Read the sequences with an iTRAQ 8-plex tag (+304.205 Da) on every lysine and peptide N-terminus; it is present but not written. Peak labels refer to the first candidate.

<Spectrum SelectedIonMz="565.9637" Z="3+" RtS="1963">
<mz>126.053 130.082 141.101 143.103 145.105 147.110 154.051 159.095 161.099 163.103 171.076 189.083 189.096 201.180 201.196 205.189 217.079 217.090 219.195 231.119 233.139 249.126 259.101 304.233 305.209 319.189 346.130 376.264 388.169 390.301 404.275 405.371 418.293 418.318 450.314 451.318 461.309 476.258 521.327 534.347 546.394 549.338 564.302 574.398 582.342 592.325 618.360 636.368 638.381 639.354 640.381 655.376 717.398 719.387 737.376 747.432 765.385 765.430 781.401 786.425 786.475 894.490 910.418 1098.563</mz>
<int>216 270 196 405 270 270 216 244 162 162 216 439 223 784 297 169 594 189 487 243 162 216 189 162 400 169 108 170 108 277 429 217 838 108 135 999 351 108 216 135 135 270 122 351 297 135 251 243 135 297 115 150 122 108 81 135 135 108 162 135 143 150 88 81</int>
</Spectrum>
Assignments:
mz,ion
451.32,y1
655.38,y3
418.29,b1
549.34,b2
636.37,b3
765.43,b4
894.49,b5
1098.56,b7
618.36,b3-H2O
390.30,a1
521.33,a2
346.13,int. SEE
305.21,cleaved tag
Proposed peptide: IMSEEFGM(ox)K
Confidence: confident, 99%
Competing matches: none close
Monoisotopic mass: 1694.8833 Da; Explained intensity: 26%; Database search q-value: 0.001; Protein match: Glutamate dehydrogenase (TEU_05665, A0A097QTR2); Measured neutral mass: 1694.869 Da

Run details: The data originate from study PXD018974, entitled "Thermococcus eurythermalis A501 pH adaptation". Sample species: Thermococcus eurythermalis. Conditions of this sample: strain: A501; material: cells; medium: Thermococcales rich medium; time: mid-exponential phase; mixed conditions: pH 4, pH 7 (control), pH 9; genome: CP008887-CP008888. Proteins were digested with trypsin. The peptides were measured on TripleTOF 5600.